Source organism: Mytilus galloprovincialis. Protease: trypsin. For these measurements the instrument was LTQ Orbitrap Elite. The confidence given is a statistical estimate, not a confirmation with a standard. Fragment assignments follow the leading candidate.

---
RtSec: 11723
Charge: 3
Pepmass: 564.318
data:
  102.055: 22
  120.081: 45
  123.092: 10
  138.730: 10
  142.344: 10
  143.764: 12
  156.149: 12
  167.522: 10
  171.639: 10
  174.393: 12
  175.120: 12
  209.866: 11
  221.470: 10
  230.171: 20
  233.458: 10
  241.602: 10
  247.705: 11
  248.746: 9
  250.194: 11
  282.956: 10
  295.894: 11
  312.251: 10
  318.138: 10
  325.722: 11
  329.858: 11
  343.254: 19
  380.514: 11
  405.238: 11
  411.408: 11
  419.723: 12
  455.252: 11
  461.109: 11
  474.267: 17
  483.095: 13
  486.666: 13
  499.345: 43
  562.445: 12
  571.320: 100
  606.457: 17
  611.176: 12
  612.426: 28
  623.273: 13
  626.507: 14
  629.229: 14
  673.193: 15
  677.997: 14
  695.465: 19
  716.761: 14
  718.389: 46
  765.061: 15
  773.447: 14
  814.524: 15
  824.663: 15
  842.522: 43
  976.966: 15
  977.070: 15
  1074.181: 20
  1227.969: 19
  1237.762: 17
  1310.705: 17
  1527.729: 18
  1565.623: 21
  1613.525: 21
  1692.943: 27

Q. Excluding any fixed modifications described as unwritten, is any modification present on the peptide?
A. Yes. The peptide carries the following: a TMT 6/10/11-plex tag on the N-terminus.

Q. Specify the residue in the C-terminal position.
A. It is arginine (R).

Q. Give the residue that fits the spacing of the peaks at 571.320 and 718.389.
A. It works out to 147.069, which fits phenylalanine (F) (residue mass 147.068).

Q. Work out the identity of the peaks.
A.
mz,ion
571.320,y5
718.389,y6
120.081,F immonium
499.345,b3
842.522,b6
612.426,b4
102.055,E immonium
230.171,whole tag
343.254,b1
695.465,b5-H2O
474.267,y4
814.524,a6
175.120,y1

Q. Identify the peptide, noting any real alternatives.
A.
1) [TMT6plex]-LVGLTEMFPEGLR 0.99

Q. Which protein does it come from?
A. Mitochondrial import receptor subunit TOM22 homolog (MGAL_10B005520, A0A8B6HEI8), residues 9 to 21.

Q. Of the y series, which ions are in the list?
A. y1, y4, y5 and y6.

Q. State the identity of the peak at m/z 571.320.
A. It is y5 at m/z 571.320: the last 5 residues (PEGLR), charge 1+.

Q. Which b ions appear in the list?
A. b1, b3, b4 and b6.